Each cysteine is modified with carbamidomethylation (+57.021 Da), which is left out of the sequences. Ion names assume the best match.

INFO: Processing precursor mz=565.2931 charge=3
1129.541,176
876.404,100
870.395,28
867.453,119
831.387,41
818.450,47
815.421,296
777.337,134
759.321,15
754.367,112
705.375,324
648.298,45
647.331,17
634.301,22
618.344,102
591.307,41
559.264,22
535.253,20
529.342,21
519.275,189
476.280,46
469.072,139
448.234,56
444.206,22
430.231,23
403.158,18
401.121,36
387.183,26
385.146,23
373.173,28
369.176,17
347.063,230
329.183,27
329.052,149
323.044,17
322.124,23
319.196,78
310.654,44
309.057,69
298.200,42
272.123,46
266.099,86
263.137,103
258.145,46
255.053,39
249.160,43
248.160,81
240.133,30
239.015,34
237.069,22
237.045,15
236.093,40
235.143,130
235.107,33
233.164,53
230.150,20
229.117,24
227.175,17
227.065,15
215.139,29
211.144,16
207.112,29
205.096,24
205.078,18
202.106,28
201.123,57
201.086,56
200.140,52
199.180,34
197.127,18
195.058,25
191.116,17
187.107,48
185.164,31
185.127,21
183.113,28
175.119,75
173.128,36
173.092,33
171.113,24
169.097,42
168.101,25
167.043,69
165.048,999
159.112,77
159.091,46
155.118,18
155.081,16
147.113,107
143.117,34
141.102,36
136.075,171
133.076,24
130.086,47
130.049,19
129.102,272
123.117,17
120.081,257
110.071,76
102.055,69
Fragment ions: 147.113 = y1 +K, 248.160 = y2 +T, 319.196 = y3 +A, 448.234 = y4 +E, 519.275 = y5 +A, 618.344 = y6 +V, 705.375 = y7 +S, 818.450 = y8 +L, 200.140 = b2 +AK, 329.183 = b3 +E, 444.206 = b4 +D, 648.298 = b6 +GF, 777.337 = b7 +E, 876.404 = b8 +V, 129.102 = y1-H2O, 130.086 = y1-NH3, 230.150 = y2-H2O, 430.231 = y4-H2O, 183.113 = b2-NH3, 759.321 = b7-H2O, 240.133 = internal SVA-H2O, 258.145 = internal SVA, 272.123 = internal AEA, 373.173 = internal KED, 387.183 = internal SVAE, 102.055 = imm E, 120.081 = imm F
Candidates:
#1 AKEDGFEVLSVAEATK - secure
Modified residues: none
Monoisotopic mass: 1692.8570 Da
Precursor mass error: +0.3 ppm
Explained intensity: 33%
Backbone bonds with an ion: 13 of 15
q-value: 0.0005
Neutral mass: 1692.857 Da
Order not fixed by the main ion series: A1-K2, G5-F6

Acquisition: Protease for the digest: trypsin. Instrument for these spectra: Q Exactive. Where isotope peaks gave a fragment's charge, it was converted to its singly charged m/z.